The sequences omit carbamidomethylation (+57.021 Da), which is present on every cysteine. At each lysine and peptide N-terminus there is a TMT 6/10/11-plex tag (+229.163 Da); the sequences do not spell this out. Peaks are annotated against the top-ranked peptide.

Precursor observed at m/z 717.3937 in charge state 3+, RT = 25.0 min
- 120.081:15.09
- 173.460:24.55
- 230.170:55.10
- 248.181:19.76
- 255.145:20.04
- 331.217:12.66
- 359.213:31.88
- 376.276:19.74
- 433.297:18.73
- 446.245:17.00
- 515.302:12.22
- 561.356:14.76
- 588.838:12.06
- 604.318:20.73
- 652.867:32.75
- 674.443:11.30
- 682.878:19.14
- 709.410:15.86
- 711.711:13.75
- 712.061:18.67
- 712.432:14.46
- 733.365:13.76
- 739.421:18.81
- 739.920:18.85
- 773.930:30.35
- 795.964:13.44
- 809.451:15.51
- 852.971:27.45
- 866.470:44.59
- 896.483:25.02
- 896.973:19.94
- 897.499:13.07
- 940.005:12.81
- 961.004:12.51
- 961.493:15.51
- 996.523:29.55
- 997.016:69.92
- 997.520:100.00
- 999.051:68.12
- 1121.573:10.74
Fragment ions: immonium F 120.08, whole tag 230.17, y2-NH3+ 255.15, a1+ 331.22, b1+ 359.21, b2+ 446.25, b5++ 515.30, b6++ 588.84, y5+ 604.32, b7++ 652.87, b8++ 709.41, prec-NH3+++ 711.71, y6+ 733.37, y10++ 739.92, b9++ 773.93, b10++ 809.45, y12++ 852.97, b11++ 866.47, y13++ 896.48, b12++ 940.01, y9+ 1121.57
Peptide: ESPEKFQIEANFPR (confident, 99%)
Modifications: only the fixed ones; Error: +0.9 ppm; Share of listed intensity explained: 47%; Bond coverage: 11 of 13; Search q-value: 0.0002; Protein match: FAS-associated factor 2 (FAF2, Q96CS3); Taxon: Homo sapiens; Stretches of unproven order: P3-E4, P13-R14

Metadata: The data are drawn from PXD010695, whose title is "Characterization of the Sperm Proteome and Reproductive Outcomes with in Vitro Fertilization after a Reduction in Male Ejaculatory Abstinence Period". This one is from Homo sapiens. The digesting enzyme was trypsin. Spectra were recorded on Orbitrap Fusion using HCD fragmentation.